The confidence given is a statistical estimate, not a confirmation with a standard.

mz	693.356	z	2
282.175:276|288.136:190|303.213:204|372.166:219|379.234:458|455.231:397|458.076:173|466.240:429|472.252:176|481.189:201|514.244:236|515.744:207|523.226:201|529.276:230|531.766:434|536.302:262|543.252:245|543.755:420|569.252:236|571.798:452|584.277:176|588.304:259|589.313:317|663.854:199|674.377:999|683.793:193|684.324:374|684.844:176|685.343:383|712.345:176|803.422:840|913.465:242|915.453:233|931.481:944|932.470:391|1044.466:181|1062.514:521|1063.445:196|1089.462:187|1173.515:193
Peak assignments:
303.213: y2 +KR
674.377: y5 +EEI
803.422: y6 +E
931.481: y7 +Q
466.240: y7(2+)
1062.514: y8 +M
531.766: y8(2+)
588.304: y9(2+) +L
455.231: b4
712.345: b6 +QE
913.465: y7-18
684.844: parent-17(2+)
Putative IDs:
1. [-17.0265]-QVLMQEEEIKR - 0.99
Mods: cyclisation to pyroglutamate on the N-terminus
Molecular formula: C59H100N16O20S
Share of listed intensity explained: 44%
Protein match: Pericentrin (PCNT, O95613)
Position in protein: 1556-1566
Taxon: Homo sapiens
Order not fixed by the main ion series: Q1-V2, E7-I9, K10-R11

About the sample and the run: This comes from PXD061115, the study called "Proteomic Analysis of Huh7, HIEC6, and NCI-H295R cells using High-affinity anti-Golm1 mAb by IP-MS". The analysed material came from Homo sapiens. The sample: strain: HIEC-6; treatment: control IgG pull-down; extract: immunoprecipitation. Proteins were cut into peptides with trypsin. The measurements were made on Bruker Daltonics timsTOF series.